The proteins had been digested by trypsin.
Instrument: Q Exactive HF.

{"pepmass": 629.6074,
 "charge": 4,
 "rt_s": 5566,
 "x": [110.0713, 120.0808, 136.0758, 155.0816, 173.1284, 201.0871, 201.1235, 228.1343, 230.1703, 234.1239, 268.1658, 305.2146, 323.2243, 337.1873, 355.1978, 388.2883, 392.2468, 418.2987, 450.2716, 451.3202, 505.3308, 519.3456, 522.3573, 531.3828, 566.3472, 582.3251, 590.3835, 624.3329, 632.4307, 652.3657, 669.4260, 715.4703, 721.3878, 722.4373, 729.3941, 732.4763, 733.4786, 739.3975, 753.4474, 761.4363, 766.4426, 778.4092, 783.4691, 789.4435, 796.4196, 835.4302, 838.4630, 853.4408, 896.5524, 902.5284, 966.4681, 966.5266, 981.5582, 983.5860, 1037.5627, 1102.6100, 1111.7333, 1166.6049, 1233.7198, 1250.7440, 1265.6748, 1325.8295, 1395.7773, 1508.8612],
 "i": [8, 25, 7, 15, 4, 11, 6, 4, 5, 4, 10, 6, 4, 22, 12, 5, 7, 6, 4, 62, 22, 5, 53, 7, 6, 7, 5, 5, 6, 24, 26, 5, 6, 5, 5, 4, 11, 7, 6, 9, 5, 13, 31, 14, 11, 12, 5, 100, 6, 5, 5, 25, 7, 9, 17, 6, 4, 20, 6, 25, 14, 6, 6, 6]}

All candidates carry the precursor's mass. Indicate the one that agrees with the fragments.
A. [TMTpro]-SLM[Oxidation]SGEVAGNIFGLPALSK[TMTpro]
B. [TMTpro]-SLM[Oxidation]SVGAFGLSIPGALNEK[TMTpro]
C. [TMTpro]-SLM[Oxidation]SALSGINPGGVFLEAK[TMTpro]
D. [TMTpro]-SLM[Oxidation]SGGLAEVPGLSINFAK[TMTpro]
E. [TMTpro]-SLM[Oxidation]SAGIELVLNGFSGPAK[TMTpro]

Answer: D ([TMTpro]-SLM[Oxidation]SGGLAEVPGLSINFAK[TMTpro]).

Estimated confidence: 0.99
Interpreted peaks:
  853.44 b6
  451.32 y1
  522.36 y2
  783.47 y4
  669.43 y3
  120.08 F immonium
  966.53 b7
  1250.74 y9
  652.37 b3
  505.33 b2
  1166.60 b9
  1037.56 b8
  155.08 int(PG)
  1265.67 b10
  789.44 b6-CH4SO
  778.41 b5-H2O
  355.20 int(PGLS)
  835.43 b6-H2O
  796.42 b5
  201.09 int(AE)
  268.17 int(PGL)
  983.59 y6
  392.25 b1
  582.33 int(PGLSIN)
  739.40 b4
  201.12 int(LS)
  896.55 y5
  721.39 b4-H2O
  1233.72 y9-NH3
  305.21 whole tag
  1102.61 b9-CH4SO
  766.44 y4-NH3
  902.53 b7-CH4SO
  228.13 int(IN)
  173.13 int(LS-CO)